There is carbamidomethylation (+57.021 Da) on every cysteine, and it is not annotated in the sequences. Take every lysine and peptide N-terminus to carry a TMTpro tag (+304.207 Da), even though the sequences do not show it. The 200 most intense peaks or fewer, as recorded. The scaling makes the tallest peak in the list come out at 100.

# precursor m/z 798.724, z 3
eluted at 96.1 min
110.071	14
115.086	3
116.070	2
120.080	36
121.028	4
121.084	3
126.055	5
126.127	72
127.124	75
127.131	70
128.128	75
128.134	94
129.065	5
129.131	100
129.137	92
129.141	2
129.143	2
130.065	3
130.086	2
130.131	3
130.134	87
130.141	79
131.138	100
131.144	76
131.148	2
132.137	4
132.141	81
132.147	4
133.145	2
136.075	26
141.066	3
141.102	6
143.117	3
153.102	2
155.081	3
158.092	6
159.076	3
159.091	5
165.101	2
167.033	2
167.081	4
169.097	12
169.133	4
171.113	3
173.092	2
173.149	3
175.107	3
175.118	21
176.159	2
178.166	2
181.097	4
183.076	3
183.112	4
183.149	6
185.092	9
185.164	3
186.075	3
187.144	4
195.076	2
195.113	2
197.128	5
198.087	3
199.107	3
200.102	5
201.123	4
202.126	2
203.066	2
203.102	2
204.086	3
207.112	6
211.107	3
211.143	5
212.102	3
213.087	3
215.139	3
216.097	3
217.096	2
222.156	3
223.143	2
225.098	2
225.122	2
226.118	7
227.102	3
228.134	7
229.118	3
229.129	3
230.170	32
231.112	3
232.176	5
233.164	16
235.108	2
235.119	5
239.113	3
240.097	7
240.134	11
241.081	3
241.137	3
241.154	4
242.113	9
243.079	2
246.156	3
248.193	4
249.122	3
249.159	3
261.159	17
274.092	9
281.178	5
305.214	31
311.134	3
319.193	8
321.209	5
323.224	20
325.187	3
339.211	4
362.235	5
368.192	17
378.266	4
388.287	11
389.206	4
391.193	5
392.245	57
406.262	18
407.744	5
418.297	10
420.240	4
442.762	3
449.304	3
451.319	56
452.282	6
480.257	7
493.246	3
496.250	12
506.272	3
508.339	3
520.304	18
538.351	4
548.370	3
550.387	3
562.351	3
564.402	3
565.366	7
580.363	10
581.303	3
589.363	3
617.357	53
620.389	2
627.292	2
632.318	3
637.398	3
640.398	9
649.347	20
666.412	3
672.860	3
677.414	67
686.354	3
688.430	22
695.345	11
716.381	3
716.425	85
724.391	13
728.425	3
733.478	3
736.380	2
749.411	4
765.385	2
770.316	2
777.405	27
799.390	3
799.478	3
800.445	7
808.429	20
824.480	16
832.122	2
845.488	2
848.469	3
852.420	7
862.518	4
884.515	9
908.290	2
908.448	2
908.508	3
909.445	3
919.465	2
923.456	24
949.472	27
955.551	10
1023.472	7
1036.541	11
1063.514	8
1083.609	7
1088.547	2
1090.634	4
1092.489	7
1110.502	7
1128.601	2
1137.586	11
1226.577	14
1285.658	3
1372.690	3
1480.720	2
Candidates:
- SQEQMDSFTLDINTAYAR 99%
Mods: only the fixed ones | Calculated mass: 2393.1494 Da | Share of listed intensity explained: 57% | Bond coverage: 16 of 17 | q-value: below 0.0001 | Source protein: MICOS complex subunit Mic60 (Immt, Q8CAQ8) | Protein positions: 527-544 | Species: Mus musculus | Residues the ladder does not order: A15-Y16
Identified fragments: 175.118 y1, 246.156 y2, 480.257 y4, 581.303 y5, 695.345 y6, 808.429 y7, 923.456 y8, 1036.541 y9, 1137.586 y10, 392.245 b1, 520.304 b2, 649.347 b3, 777.405 b4, 908.448 b5, 1023.472 b6, 1110.502 b7, 158.092 y1-NH3, 229.129 y2-NH3, 632.318 b3-NH3, 1092.489 b7-H2O, 749.411 a4, 120.080 F immonium, 136.075 Y immonium, 305.214 whole tag, 126.127 reporter, 127.124 reporter, 127.131 reporter, 128.128 reporter, 128.134 reporter, 129.131 reporter, 129.137 reporter, 129.141 reporter, 129.143 reporter, 130.131 reporter, 130.134 reporter, 130.141 reporter, 131.138 reporter, 131.144 reporter, 131.148 reporter, 132.137 reporter, 132.141 reporter, 132.147 reporter, 133.145 reporter, 121.084 F immonium iso1, 909.445 b5 iso1
Further peaks fit a co-eluting peptide: SPQVPAAQQMLNFPEK, charge 3, m/z 798.44; its peaks: 451.319 y1, 580.363 y2, 617.357 b3, 677.414 y3, 716.425 b4, 824.480 y4, 884.515 b6, 955.551 b7, 1083.609 b8

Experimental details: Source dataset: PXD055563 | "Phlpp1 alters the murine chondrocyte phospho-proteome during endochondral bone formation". Material from Mus musculus was analysed. Sample details: material: chondrocytes; extract: total protein (unenriched); fraction: 09. Proteins were subjected to digestion with trypsin. MS/MS acquired on Orbitrap Fusion Lumos.